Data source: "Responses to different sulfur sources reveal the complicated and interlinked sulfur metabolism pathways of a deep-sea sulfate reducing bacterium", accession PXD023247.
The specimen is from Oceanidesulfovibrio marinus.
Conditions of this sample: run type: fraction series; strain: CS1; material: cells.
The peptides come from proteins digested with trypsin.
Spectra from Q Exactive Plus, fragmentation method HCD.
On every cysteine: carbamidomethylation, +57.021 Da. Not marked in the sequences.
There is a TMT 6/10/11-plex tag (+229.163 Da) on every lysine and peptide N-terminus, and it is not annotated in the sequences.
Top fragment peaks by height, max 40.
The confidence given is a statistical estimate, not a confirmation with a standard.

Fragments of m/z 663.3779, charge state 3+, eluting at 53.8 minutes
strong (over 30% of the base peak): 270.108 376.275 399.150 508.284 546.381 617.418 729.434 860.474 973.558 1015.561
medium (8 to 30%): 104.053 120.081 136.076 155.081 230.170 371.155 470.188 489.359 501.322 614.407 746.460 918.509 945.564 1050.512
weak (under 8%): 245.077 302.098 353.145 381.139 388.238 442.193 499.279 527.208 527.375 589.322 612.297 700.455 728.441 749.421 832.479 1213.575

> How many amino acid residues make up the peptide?
Residue count: 15.

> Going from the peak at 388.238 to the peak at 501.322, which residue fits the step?
For a gap of 113.084, the match is leucine or isoleucine (L/I), with residue mass 113.084.

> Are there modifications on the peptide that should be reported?
The answer is no.

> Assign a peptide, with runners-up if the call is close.
ASILDMLPGDEAGIK
How sure: confident

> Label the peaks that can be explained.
[(104.053, "M immonium"), (155.081, "PG internal"), (230.170, "whole tag"), (245.077, "DE internal"), (270.108, "PGD internal"), (302.098, "GDE internal"), (376.275, "y1"), (388.238, "b2"), (399.150, "PGDE internal"), (470.188, "PGDEA internal"), (489.359, "y2"), (499.279, "y8-H2O++"), (501.322, "b3"), (508.284, "y8++"), (527.208, "PGDEAG internal"), (546.381, "y3"), (614.407, "b4"), (617.418, "y4"), (729.434, "b5"), (746.460, "y5"), (832.479, "a6"), (860.474, "b6"), (918.509, "y7"), (945.564, "a7"), (973.558, "b7"), (1015.561, "y8")]

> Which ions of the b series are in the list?
b2, b3, b4, b5, b6 and b7.

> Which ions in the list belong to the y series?
y1, y2, y3, y4, y5, y7 and y8.

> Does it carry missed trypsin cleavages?
The peptide contains none.

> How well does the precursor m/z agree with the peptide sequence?
Against the calculated m/z of 663.3761, the error is +2.7 ppm.